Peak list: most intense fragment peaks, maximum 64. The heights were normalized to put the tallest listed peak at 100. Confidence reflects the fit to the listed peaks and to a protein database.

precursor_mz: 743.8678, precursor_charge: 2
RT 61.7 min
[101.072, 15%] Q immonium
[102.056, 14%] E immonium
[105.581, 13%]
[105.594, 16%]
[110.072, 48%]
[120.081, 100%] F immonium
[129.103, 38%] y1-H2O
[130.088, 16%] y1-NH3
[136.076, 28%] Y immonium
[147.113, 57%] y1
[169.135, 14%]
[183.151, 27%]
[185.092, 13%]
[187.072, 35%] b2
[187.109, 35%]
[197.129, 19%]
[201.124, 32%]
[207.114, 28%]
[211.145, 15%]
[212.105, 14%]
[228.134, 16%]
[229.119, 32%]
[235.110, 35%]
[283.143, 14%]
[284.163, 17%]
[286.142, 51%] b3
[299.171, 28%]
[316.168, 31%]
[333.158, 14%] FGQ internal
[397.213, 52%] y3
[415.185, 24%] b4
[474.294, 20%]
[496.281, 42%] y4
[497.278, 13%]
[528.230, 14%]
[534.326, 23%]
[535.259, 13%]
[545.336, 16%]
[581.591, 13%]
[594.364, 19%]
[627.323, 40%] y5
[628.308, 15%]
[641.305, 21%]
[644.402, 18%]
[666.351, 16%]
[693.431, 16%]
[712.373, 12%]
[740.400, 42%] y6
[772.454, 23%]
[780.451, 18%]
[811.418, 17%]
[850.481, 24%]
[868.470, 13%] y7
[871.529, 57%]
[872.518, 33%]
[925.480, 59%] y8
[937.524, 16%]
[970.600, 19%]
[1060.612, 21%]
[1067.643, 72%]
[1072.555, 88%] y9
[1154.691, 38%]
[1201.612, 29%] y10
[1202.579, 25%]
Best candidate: ADVEFGQLMVSYK, very high
PTMs: none
Chemical formula: C67H103N15O21S
Mass error: +2.5 ppm
Explained intensity: 42%
Bonds covered: 10 of 12
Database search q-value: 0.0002
Protein: Ribosome-releasing factor 2, mitochondrial (MEF2, P39677)
Residues: 537-549
Organism: Saccharomyces cerevisiae
Neutral mass: 1485.721 Da

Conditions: This one is from Saccharomyces cerevisiae. Recorded for this sample: material: mitochondria; genotype: wild type; method: Orbitrap Exploris 480, DDA positive mode. Digested with trypsin. Which fragmentation method? HCD.